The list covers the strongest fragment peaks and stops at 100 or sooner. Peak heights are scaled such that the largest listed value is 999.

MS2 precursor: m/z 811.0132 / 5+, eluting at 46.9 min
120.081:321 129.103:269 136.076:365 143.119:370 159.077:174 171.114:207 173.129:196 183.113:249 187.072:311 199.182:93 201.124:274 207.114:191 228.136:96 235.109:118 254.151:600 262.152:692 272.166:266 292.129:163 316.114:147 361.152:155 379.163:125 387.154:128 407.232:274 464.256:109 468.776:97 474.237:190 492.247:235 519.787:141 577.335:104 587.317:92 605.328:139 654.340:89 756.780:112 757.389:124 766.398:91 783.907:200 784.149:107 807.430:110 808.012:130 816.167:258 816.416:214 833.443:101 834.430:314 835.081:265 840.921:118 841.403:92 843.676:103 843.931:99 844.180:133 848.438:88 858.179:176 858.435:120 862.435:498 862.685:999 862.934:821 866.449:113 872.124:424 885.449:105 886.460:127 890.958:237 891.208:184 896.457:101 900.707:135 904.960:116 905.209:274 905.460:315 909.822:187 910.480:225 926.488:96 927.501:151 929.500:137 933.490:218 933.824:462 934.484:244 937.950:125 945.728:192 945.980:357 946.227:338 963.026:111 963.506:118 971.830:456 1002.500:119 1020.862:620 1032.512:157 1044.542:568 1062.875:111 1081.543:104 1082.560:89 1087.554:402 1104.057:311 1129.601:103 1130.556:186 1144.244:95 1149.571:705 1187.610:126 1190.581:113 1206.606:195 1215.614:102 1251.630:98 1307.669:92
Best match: LSAYGIGEEAFDAIIAGLKEKGHTAMSERGDLTLEDSR
Match probability: 0.90
Modified residues: none
Explained intensity: 46%
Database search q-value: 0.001
From protein: Alcohol dehydrogenase, iron-containing (DVU_2201, Q729Z6)
Protein's organism: Nitratidesulfovibrio vulgaris
Precursor neutral mass: 4050.030 Da
Stretches of unproven order: L1-S2, Y4-G5, G7-E8, G17-L18, K19-K21, G22-A25, M26-D31, L32-D36, S37-R38
What each peak is:
y32+++	1149.571
y2	262.152
y28+++	1020.862
b3-H2O	254.151
y29+++	1044.542
y26+++ isotope	933.824
y27+++	971.830
y24+++	872.124
y30+++	1087.554
immonium Y	136.076
immonium F	120.081
y23+++	834.430
b2	201.124
b3	272.166
b2-H2O	183.113
b5	492.247
y26+++	933.490
y7-NH3	816.416
a2	173.129
y22-H2O++	1206.606
b5-H2O	474.237
y25+++	909.822
y20++	1130.556
internal AYG	292.129
internal GEE	316.114
b6	605.328
internal GEEA	387.154
internal SAYG	379.163
y17++	937.950
y35^5	756.780
a5	464.256
a6	577.335
y22++	1215.614
y7	833.443
internal GIG	228.136
y24++	1307.669
b6-H2O	587.317
b25+++	848.438

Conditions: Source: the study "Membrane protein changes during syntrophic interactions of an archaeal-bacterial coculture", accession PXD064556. Organisms in this study: Nitratidesulfovibrio vulgaris str. Hildenborough and Methanococcus maripaludis S2. Proteins were subjected to digestion with trypsin. Spectra were acquired by HCD fragmentation; the instrument was Orbitrap Exploris 480.